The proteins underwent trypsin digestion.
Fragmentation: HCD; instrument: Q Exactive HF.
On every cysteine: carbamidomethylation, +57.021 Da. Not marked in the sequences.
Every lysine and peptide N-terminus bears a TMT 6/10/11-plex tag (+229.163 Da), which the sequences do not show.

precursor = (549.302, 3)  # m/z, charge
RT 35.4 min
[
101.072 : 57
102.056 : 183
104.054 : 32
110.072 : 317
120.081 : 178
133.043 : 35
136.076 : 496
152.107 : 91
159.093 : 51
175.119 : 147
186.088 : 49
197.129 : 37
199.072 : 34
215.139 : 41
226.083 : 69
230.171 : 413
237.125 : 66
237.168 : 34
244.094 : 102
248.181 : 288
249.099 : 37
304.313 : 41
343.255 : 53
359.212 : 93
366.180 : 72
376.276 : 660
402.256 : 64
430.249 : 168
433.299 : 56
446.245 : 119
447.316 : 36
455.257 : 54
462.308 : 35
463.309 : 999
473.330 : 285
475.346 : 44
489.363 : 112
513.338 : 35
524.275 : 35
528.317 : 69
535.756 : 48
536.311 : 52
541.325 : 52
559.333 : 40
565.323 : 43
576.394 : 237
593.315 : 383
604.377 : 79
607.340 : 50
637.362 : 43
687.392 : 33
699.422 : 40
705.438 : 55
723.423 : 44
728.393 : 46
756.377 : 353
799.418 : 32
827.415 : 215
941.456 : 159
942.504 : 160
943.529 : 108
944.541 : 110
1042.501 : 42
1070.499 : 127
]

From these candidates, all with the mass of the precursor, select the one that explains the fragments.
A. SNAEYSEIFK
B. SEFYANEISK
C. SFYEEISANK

B.

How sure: 99%
Interpreted peaks: 102.056 imm E, 120.081 imm F, 136.076 imm Y, 186.088 int. AN, 226.083 int. NE-H2O, 230.171 cleaved tag, 244.094 int. NE, 376.276 y1, 446.245 b2, 463.309 y2, 565.323 a3, 576.394 y3, 593.315 b3, 705.438 y4, 756.377 b4, 799.418 a5, 827.415 b5, 941.456 b6, 1042.501 a7, 1070.499 b7